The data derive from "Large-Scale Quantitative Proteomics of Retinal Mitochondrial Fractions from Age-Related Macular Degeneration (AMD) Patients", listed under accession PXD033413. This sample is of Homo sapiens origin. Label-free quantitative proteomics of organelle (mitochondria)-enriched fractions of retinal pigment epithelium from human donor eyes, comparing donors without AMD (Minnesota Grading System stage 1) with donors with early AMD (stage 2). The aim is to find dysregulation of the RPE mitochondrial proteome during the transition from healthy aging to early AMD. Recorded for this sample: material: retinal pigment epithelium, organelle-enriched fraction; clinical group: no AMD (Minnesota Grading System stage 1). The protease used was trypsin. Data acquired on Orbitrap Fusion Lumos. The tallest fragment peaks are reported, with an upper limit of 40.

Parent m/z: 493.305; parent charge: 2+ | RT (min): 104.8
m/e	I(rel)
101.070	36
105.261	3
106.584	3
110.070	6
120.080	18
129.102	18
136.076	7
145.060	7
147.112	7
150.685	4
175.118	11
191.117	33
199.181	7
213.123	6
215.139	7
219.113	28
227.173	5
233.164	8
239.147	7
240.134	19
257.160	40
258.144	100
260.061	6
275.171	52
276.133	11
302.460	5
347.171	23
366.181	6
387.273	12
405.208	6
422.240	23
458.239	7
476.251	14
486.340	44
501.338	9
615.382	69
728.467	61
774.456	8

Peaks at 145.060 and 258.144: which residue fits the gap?
Observed difference: 113.084. Matching residue: leucine or isoleucine (L/I). Residue mass: 113.084.

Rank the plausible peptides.
SGLLEVLVR
Certainty: high, 90%
Other candidates: KELNLLQK, very low, 5%
More than one peptide fits the precursor and some of the fragments.

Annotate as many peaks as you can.
145.060,b2
175.118,y1
240.134,b3-H2O
257.160,y2-NH3
258.144,b3
387.273,y3
486.340,y4
615.382,y5
728.467,y6

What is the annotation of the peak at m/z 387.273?
m/z 387.273 corresponds to y3, i.e. the last 3 residues (LVR), charge 1+.

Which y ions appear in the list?
y1, y3, y4, y5 and y6.

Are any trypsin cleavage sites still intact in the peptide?
No site was missed.